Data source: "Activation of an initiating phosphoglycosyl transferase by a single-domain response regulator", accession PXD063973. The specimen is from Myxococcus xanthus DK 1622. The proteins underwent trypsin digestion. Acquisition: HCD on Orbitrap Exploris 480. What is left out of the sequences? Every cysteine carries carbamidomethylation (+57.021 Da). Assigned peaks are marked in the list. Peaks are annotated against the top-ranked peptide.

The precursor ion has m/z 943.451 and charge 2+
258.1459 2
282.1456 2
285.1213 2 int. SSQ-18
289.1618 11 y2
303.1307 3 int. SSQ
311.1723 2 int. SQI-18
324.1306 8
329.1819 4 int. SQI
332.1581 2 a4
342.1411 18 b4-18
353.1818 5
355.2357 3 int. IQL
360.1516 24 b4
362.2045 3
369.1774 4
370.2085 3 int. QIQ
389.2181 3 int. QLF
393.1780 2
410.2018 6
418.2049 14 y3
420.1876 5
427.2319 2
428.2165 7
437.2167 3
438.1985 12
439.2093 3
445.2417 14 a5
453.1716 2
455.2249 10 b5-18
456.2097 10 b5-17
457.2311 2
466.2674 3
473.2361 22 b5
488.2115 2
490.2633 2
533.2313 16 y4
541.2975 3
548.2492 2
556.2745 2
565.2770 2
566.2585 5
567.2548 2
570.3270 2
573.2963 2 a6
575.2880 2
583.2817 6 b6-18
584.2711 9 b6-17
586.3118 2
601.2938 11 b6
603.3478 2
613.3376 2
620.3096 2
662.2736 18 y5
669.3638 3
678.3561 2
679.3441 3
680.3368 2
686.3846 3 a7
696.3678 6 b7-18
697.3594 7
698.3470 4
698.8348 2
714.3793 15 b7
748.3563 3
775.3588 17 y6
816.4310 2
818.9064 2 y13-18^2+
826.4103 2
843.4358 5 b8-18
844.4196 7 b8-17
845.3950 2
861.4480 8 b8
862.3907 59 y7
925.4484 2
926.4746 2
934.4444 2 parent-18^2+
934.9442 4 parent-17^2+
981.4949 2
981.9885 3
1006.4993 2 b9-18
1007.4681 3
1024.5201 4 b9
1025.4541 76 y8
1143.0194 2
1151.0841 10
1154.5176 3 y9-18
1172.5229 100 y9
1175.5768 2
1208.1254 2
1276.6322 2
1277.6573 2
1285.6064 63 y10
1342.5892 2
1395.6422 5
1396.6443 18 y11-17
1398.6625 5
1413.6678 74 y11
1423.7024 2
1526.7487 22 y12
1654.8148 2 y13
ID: GSSQIQLFYSLEDENR - 0.99
Mods: none | Formula: C81H124N22O30 | Calculated mass: 1884.8854 Da | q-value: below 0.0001 | Protein: MaoC domain protein (MXAN_4672, Q1D3D5) | Position in protein: 135-150 | Observed mass: 1884.887 Da